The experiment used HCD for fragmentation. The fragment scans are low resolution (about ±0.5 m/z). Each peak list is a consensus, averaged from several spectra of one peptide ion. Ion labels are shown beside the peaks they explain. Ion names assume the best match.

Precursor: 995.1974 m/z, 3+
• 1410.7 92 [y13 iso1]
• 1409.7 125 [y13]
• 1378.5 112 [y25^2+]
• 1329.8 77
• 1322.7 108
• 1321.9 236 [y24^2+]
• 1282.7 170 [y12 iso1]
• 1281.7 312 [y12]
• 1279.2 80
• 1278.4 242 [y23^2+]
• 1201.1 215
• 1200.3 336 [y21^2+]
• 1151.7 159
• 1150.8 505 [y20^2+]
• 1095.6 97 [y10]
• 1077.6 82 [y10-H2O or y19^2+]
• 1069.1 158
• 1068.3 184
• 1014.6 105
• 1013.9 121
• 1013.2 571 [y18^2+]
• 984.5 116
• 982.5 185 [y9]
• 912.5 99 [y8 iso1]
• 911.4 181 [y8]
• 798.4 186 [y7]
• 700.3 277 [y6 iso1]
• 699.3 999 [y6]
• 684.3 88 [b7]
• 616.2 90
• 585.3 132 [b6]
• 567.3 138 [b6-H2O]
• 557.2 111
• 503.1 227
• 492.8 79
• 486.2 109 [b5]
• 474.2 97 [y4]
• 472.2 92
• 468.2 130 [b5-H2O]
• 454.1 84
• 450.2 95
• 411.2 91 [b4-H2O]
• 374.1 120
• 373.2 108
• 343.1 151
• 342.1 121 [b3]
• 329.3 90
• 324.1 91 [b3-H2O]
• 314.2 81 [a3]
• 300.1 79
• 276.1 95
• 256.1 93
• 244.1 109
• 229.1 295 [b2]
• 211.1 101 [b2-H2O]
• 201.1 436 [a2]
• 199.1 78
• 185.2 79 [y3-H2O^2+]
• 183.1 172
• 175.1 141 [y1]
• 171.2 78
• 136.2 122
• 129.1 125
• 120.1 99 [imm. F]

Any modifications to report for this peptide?
None.

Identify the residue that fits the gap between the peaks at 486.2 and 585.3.
Observed difference: 99.1. Matching residue: valine (V). Residue mass: 99.1.

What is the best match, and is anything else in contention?
EVLSGVVFQPFEEIKGELALVPQSPDR (99%)

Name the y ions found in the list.
y1, y4, y6, y7, y8, y9, y10, y12, y13, y18, y20, y21, y23, y24 and y25.

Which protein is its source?
Ferritin-2, chloroplastic (FER2, P29390), residues 50 to 76.

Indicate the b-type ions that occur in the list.
b2, b3, b5, b6 and b7.

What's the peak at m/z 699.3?
m/z: 699.3 | Ion: y6 | Description: the last 6 residues (PQSPDR), charge 1+